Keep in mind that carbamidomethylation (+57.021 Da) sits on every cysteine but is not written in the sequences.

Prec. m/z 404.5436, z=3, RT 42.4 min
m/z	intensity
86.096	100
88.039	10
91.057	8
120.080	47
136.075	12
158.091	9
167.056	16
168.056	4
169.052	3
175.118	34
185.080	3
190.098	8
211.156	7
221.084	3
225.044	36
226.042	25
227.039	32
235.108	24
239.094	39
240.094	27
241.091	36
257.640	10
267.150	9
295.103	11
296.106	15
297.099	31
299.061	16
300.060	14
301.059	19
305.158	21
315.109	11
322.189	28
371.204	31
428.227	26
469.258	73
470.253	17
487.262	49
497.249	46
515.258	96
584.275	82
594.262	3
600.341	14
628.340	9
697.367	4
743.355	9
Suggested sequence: RVDGSIDFFR
Chance of being right: 0.99
PTMs: none
Calculated mass: 1210.6095 Da
Precursor error: -0.4 ppm
Backbone bonds with an ion: 7 of 9
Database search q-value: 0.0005
Residues whose order the peaks leave open: R1-D3
Peak labels:
Imm-L/I: 86.10
b5: 515.26
y4: 584.28
y3: 469.26
a5: 487.26
b2-NH3^2+: 120.08
b5-H2O: 497.25
y1: 175.12
b3: 371.20
y2: 322.19
b4: 428.23
y2-NH3: 305.16
Imm-D: 88.04
y1-NH3: 158.09
b6: 628.34
b7: 743.36
y5: 697.37

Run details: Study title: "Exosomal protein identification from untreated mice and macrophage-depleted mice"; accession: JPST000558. Sample organism: Mus musculus. Protein cleavage by trypsin. Acquisition instrument: Q Exactive.